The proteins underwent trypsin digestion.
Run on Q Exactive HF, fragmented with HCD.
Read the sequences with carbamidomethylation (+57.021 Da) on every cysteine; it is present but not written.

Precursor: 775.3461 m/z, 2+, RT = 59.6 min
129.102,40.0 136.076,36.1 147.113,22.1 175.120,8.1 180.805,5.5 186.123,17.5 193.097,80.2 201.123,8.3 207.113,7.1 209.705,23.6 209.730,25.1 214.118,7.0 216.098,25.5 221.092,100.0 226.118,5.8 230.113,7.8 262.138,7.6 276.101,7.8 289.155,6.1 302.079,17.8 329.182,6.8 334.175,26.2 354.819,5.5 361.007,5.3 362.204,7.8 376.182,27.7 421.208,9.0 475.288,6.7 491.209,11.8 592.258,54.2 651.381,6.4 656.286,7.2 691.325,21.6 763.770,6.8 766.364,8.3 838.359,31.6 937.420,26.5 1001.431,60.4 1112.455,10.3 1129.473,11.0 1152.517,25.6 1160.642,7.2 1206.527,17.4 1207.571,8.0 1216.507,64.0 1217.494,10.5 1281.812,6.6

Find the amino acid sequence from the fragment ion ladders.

The 2+ precursor ion, m/z 775.3461, has neutral mass 1548.678 Da.

Here is the y series, read from the C-terminus and starting from water plus a proton (19.018):
y1 147.113: +128.095 = K
y2 262.138: +115.025 = D
y3 376.182: +114.044 = N
y4 491.209: +115.027 = D
y5 592.258: +101.049 = T
y6 691.325: +99.067 = V
y7 838.359: +147.034 = M(+15.99)
y8 1001.431: +163.072 = Y
y9 1129.473: +128.042 = Q
y10 1216.507: +87.034 = S
MH+ minus the last y ion: 333.18 = a gap that this step does not resolve

The b series is read from the N-terminus and starts from a proton (1.007):
b2 221.092: +220.085 = perhaps G + Y (order unknown)
b3 334.175: +113.083 = L/I
b4 421.208: +87.033 = S

Combined: [gap 220.085]LSQYM[+15.9949]VTDNDK. These steps give only the mass of each gap. Mass does not tell L from I, so L stands for either.

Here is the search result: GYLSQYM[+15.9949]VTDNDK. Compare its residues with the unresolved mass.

GY weighs 220.085, for the gap of 220.085.
Peptide mass: 1548.677 Da (calculated).

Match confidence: high
Annotated peaks:
* 129.10 = y1-H2O
* 136.08 = Imm-Y
* 147.11 = y1
* 193.10 = a2
* 201.12 = LS internal
* 216.10 = SQ internal
* 221.09 = b2
* 262.14 = y2
* 329.18 = LSQ internal
* 334.18 = b3
* 376.18 = y3
* 421.21 = b4
* 491.21 = y4
* 592.26 = y5
* 691.33 = y6
* 838.36 = y7
* 937.42 = y8-CH4SO
* 1001.43 = y8
* 1112.46 = y9-NH3
* 1129.47 = y9
* 1152.52 = y10-CH4SO
* 1216.51 = y10